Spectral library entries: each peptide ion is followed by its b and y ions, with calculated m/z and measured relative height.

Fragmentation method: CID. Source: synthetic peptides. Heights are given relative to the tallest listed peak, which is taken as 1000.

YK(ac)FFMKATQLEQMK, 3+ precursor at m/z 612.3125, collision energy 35
<peaks>
{334.176, 190} (b2)
{406.212, 10} (y3)
{479.746, 10} (b7²⁺)
{481.245, 50} (b3)
{530.270, 30} (b8²⁺)
{535.254, 40} (y4)
{538.792, 30} (y9²⁺)
{594.299, 70} (b9²⁺)
{604.312, 50} (y10²⁺)
{648.339, 50} (y5)
{650.842, 20} (b10²⁺)
{677.846, 150} (y11²⁺)
{751.381, 1000} (y12²⁺)
{759.353, 30} (b5)
{776.397, 50} (y6)
{779.392, 20} (b12²⁺)
{836.433, 60} (y13²⁺)
{877.445, 30} (y7)
{948.482, 30} (y8)
</peaks>

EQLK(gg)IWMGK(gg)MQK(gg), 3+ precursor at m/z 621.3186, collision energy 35
<peaks>
{258.108, 50} (b2)
{260.631, 20} (y3²⁺)
{261.156, 610} (y1)
{307.169, 10} (b4²⁺)
{371.193, 120} (b3)
{381.700, 70} (y4²⁺)
{389.214, 250} (y2)
{410.211, 240} (y5²⁺)
{456.751, 50} (b6²⁺)
{475.731, 520} (y6²⁺)
{520.255, 430} (y3)
{522.271, 110} (b7²⁺)
{550.781, 30} (b8²⁺)
{568.771, 860} (y7²⁺)
{613.330, 630} (b4)
{625.313, 170} (y8²⁺)
{671.850, 60} (b9²⁺)
{726.414, 30} (b5)
{737.371, 150} (b10²⁺)
{746.382, 610} (y9²⁺)
{762.393, 170} (y4)
{801.400, 290} (b11²⁺)
{802.924, 430} (y10²⁺)
{819.414, 1000} (y5)
{912.494, 60} (b6)
{950.455, 370} (y6)
{1043.534, 20} (b7)
{1100.556, 10} (b8)
{1136.534, 30} (y7)
</peaks>

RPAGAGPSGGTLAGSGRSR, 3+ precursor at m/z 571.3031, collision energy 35
<peaks>
{262.151, 14} (y2)
{310.167, 14} (y6²⁺)
{345.686, 54} (y7²⁺)
{376.196, 14} (b9²⁺)
{402.228, 41} (y8²⁺)
{404.707, 27} (b10²⁺)
{453.257, 41} (b5)
{455.230, 81} (b11²⁺)
{475.274, 27} (y4)
{481.262, 27} (y10²⁺)
{510.278, 81} (b6)
{511.773, 68} (b12²⁺)
{547.291, 68} (b13²⁺)
{553.289, 108} (y12²⁺)
{562.306, 189} (y5)
{601.815, 41} (y13²⁺)
{619.327, 122} (y6)
{630.326, 95} (y14²⁺)
{647.829, 14} (b16²⁺)
{665.845, 14} (y15²⁺)
{690.364, 108} (y7)
{694.363, 149} (b8)
{725.879, 95} (b17²⁺)
{729.874, 95} (y17²⁺)
{751.385, 41} (b9)
{769.395, 189} (b18²⁺)
{778.400, 1000} (y18²⁺)
{803.448, 27} (y8)
{808.406, 54} (b10)
{909.454, 122} (b11)
{1022.538, 27} (b12)
{1093.575, 14} (b13)
</peaks>

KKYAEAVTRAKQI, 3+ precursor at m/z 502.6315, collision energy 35
<peaks>
{257.197, 20} (b2)
{260.160, 30} (y2)
{358.724, 20} (y6²⁺)
{388.255, 30} (y3)
{443.777, 170} (y8²⁺)
{446.250, 130} (b8²⁺)
{459.293, 140} (y4)
{491.298, 150} (b4)
{524.301, 30} (b9²⁺)
{543.817, 70} (y10²⁺)
{559.819, 140} (b10²⁺)
{615.394, 130} (y5)
{620.340, 50} (b5)
{623.867, 500} (b11²⁺)
{625.349, 690} (y11²⁺)
{687.896, 110} (b12²⁺)
{689.396, 1000} (y12²⁺)
{691.377, 30} (b6)
{716.441, 50} (y6)
{815.510, 30} (y7)
{1118.632, 20} (b10)
</peaks>

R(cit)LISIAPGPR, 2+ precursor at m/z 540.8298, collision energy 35
<peaks>
{271.176, 100} (b2)
{272.172, 10} (y2)
{349.203, 20} (y7²⁺)
{376.737, 20} (b7²⁺)
{384.261, 110} (b3)
{405.745, 410} (y8²⁺)
{426.246, 280} (y4)
{453.774, 40} (b9²⁺)
{462.287, 40} (y9²⁺)
{471.293, 20} (b4)
{497.283, 340} (y5)
{584.377, 30} (b5)
{610.367, 90} (y6)
{655.414, 50} (b6)
{697.399, 230} (y7)
{809.488, 280} (b8)
{810.483, 1000} (y8)
{923.567, 40} (y9)
</peaks>

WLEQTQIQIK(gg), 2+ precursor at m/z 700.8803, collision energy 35
<peaks>
{261.156, 1000} (y1)
{300.171, 310} (b2)
{372.224, 90} (y5²⁺)
{374.240, 790} (y2)
{429.213, 200} (b3)
{486.777, 120} (y7²⁺)
{502.298, 520} (y3)
{551.299, 130} (y8²⁺)
{557.272, 260} (b4)
{607.841, 120} (y9²⁺)
{615.382, 680} (y4)
{658.320, 800} (b5)
{743.441, 170} (y5)
{786.378, 330} (b6)
{844.489, 460} (y6)
{899.462, 570} (b7)
{972.547, 130} (y7)
{1027.521, 500} (b8)
{1101.590, 570} (y8)
{1140.605, 880} (b9)
{1214.674, 30} (y9)
</peaks>

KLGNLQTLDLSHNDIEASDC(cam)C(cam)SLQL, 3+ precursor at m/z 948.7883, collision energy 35
<peaks>
{460.277, 10} (y4)
{620.307, 30} (y5)
{654.393, 20} (b6)
{660.867, 20} (b12²⁺)
{717.889, 20} (b13²⁺)
{755.441, 10} (b7)
{775.402, 130} (b14²⁺)
{780.338, 70} (y6)
{831.944, 550} (b15²⁺)
{868.525, 130} (b8)
{874.864, 70} (y15²⁺)
{895.365, 110} (y7)
{896.465, 740} (b16²⁺)
{931.406, 90} (y16²⁺)
{931.984, 630} (b17²⁺)
{975.500, 400} (b18²⁺)
{982.397, 110} (y8)
{983.552, 100} (b9)
{1033.013, 240} (b19²⁺)
{1045.462, 10} (y18²⁺)
{1053.434, 140} (y9)
{1096.636, 40} (b10)
{1113.029, 250} (b20²⁺)
{1182.477, 100} (y10)
{1183.668, 80} (b11)
{1193.044, 240} (b21²⁺)
{1236.560, 240} (b22²⁺)
{1293.102, 1000} (b23²⁺)
{1295.561, 60} (y11)
{1302.089, 20} (y23²⁺)
{1357.131, 60} (b24²⁺)
{1358.631, 30} (y24²⁺)
</peaks>

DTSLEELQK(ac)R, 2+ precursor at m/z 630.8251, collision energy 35
<peaks>
{217.082, 50} (b2)
{304.114, 50} (b3)
{345.224, 950} (y2)
{358.208, 100} (y5²⁺)
{417.198, 140} (b4)
{422.730, 40} (y6²⁺)
{473.283, 950} (y3)
{479.272, 110} (y7²⁺)
{522.788, 650} (y8²⁺)
{543.769, 120} (b9²⁺)
{546.241, 370} (b5)
{573.312, 190} (y9²⁺)
{586.367, 630} (y4)
{675.283, 250} (b6)
{715.410, 750} (y5)
{788.367, 530} (b7)
{844.452, 1000} (y6)
{916.426, 300} (b8)
{957.536, 150} (y7)
{1044.568, 150} (y8)
{1086.531, 290} (b9)
</peaks>

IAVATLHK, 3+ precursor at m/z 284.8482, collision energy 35
<peaks>
{147.113, 20} (y1)
{185.128, 200} (b2)
{249.655, 10} (y4²⁺)
{334.708, 810} (y6²⁺)
{370.227, 1000} (y7²⁺)
{397.256, 30} (y3)
{498.303, 30} (y4)
{569.366, 30} (b6)
</peaks>

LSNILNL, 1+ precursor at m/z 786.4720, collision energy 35
<peaks>
{315.166, 170} (b3)
{359.229, 50} (y3)
{428.250, 560} (b4)
{472.313, 60} (y4)
{541.334, 1000} (b5)
{586.356, 100} (y5)
{655.377, 680} (b6)
{673.388, 80} (y6)
</peaks>

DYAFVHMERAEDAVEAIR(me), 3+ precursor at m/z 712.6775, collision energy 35
<peaks>
{251.653, 10} (y4²⁺)
{279.098, 110} (b2)
{350.135, 150} (b3)
{373.256, 40} (y3)
{497.203, 90} (b4)
{502.298, 80} (y4)
{572.309, 80} (y10²⁺)
{575.261, 30} (b9²⁺)
{596.271, 270} (b5)
{601.367, 70} (y5)
{610.779, 40} (b10²⁺)
{636.831, 120} (y11²⁺)
{672.404, 190} (y6)
{675.301, 170} (b11²⁺)
{702.351, 280} (y12²⁺)
{733.330, 130} (b6)
{768.333, 110} (b13²⁺)
{770.880, 1000} (y13²⁺)
{787.431, 90} (y7)
{817.867, 70} (b14²⁺)
{820.415, 440} (y14²⁺)
{864.371, 40} (b7)
{882.388, 70} (b15²⁺)
{893.949, 520} (y15²⁺)
{916.473, 20} (y8)
{917.907, 40} (b16²⁺)
{929.467, 380} (y16²⁺)
{974.449, 20} (b17²⁺)
{987.511, 30} (y9)
{993.413, 20} (b8)
</peaks>

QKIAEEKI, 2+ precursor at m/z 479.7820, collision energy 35
<peaks>
{257.161, 67} (b2)
{260.197, 233} (y2)
{350.187, 67} (b6²⁺)
{351.705, 167} (y6²⁺)
{370.245, 333} (b3)
{389.239, 767} (y3)
{414.235, 733} (b7²⁺)
{415.753, 100} (y7²⁺)
{441.282, 300} (b4)
{518.282, 100} (y4)
{570.325, 867} (b5)
{589.319, 333} (y5)
{699.367, 1000} (b6)
{702.403, 600} (y6)
{827.462, 600} (b7)
{830.498, 800} (y7)
</peaks>

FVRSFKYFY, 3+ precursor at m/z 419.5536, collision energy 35
<peaks>
{182.081, 460} (y1)
{202.126, 10} (b3²⁺)
{245.642, 10} (b4²⁺)
{247.144, 70} (b2)
{310.658, 60} (y4²⁺)
{319.176, 30} (b5²⁺)
{329.150, 100} (y2)
{383.224, 70} (b6²⁺)
{384.192, 20} (y5²⁺)
{403.245, 60} (b3)
{464.756, 100} (b7²⁺)
{490.277, 30} (b4)
{492.213, 20} (y3)
{505.758, 490} (y7²⁺)
{538.290, 1000} (b8²⁺)
{555.293, 700} (y8²⁺)
{620.308, 70} (y4)
{637.346, 70} (b5)
{765.441, 60} (b6)
</peaks>